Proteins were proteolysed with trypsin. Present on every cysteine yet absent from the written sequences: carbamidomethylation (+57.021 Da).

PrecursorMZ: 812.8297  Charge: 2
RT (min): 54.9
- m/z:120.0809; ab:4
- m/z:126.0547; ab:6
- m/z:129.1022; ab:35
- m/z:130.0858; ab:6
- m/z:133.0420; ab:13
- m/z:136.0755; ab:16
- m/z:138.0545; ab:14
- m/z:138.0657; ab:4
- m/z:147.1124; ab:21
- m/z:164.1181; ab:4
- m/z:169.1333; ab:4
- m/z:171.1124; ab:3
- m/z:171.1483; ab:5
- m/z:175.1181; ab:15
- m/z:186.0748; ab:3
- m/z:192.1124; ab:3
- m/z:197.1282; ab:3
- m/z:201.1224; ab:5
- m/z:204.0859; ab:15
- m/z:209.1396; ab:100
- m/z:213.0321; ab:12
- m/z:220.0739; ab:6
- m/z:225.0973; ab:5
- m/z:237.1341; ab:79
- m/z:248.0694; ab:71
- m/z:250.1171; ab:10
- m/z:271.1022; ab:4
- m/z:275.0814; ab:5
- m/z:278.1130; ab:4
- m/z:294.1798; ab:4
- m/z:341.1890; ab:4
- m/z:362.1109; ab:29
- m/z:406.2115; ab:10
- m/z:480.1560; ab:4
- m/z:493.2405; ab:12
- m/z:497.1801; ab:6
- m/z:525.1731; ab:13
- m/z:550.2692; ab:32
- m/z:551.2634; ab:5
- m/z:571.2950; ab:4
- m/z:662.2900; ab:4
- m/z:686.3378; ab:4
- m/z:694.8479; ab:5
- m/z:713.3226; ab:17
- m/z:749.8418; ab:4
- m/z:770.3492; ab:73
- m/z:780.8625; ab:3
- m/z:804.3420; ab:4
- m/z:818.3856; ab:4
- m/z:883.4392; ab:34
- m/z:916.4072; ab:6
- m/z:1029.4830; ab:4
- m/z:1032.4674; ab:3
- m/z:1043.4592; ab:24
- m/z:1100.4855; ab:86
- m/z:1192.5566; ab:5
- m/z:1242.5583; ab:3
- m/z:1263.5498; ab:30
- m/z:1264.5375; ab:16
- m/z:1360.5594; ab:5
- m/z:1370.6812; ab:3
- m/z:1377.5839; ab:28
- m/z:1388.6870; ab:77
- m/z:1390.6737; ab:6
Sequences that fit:
1) SCNYGCLGYGSCVK - secure
Elemental formula: C66H101N19O23S3
Precursor error: -1.9 ppm
Share of listed intensity explained: 56%
Bonds covered: 11 of 13
Precursor neutral mass: 1623.645 Da
Stretches of unproven order: S1-C2, C12-V13
Fragment ions: 147.11 y1+, 406.21 y3+, 493.24 y4+, 550.27 y5+, 713.32 y6+, 770.35 y7+, 883.44 y8+, 1043.46 y9+, 1100.49 y10+, 1263.55 y11+, 1377.58 y12+, 248.07 b2+, 362.11 b3+, 525.17 b4+, 129.10 y1-H2O+, 130.09 y1-NH3+, 1360.56 y12-NH3+, 220.07 a2+, 497.18 a4+, 171.11 LG internal, 250.12 NY-CO internal, 275.08 CN internal, 278.11 NY internal, 133.04 immonium C(cam), 136.08 immonium Y